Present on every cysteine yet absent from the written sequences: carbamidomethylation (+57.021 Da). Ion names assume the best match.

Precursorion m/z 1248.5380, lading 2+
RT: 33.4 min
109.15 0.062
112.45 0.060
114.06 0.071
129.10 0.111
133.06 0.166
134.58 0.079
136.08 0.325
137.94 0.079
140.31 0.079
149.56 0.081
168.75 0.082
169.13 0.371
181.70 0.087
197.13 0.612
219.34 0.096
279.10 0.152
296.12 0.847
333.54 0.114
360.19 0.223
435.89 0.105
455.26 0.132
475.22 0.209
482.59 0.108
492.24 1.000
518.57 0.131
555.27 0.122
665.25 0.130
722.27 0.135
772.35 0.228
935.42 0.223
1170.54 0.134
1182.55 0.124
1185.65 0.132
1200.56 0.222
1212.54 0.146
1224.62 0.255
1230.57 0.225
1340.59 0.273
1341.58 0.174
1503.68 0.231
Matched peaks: 133.06 [y1], 296.12 [y2], 492.24 [y4], 1341.58 [y12], 772.35 [b8], 935.42 [b9], 1340.59 [b13], 1503.68 [b14], 279.10 [y2-17], 475.22 [y4-17], 169.13 [int(PV-28)], 197.13 [int(PV)], 360.19 [int(PVY)], 136.08 [immonium Y]
Match: TKNDGAGQYGYNAYSNGDQPVYN
Posterior probability: 90%
Chemical formula: C107H150N30O40
Calculated monoisotopic mass: 2495.0626 Da
Mass error: -0.4 ppm
Matched intensity: 62%
Backbone bonds with an ion: 8 of 22
Observed mass: 2495.061 Da
Termini: one end was not made by the enzyme

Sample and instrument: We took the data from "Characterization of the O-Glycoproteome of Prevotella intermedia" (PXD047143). Species: Prevotella intermedia ATCC 25611 = DSM 20706. Sample details: strain: ATCC 25611. Digestion: trypsin. Note that the instrument was Orbitrap Fusion Lumos.